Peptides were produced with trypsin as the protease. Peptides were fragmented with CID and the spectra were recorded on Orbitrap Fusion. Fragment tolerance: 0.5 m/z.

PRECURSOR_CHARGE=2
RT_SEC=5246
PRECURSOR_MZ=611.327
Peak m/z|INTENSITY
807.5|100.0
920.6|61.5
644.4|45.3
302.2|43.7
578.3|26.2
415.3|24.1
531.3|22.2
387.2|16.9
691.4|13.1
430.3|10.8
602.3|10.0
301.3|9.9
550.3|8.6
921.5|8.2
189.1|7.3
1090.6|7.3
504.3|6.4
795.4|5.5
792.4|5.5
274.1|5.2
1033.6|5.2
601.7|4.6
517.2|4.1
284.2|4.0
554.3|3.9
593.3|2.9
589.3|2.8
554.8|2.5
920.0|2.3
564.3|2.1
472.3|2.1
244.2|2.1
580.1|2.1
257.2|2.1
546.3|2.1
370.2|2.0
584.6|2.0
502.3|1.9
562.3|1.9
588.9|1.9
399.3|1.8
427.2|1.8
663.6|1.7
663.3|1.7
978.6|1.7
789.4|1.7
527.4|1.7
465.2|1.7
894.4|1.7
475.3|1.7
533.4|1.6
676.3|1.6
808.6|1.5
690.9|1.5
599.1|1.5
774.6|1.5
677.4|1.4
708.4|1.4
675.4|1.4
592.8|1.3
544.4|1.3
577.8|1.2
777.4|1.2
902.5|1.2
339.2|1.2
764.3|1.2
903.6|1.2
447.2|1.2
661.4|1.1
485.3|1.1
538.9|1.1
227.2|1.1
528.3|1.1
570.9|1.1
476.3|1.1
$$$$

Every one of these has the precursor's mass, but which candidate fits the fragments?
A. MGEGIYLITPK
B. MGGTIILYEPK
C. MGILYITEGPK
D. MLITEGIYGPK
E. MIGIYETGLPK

C

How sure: secure
Fragment annotation:
m/z 189.1: b2+
m/z 244.2: y2+
m/z 257.2: y5-H2O++
m/z 274.1: a3+
m/z 301.3: y3+
m/z 302.2: b3+
m/z 387.2: a4+
m/z 415.3: b4+
m/z 430.3: y4+
m/z 531.3: y5+
m/z 550.3: a5+
m/z 578.3: b5+
m/z 602.3: precursor-H2O++
m/z 644.4: y6+
m/z 691.4: b6+
m/z 792.4: b7+
m/z 807.5: y7+
m/z 808.6: y7+ iso1
m/z 920.6: y8+
m/z 1033.6: y9+
m/z 1090.6: y10+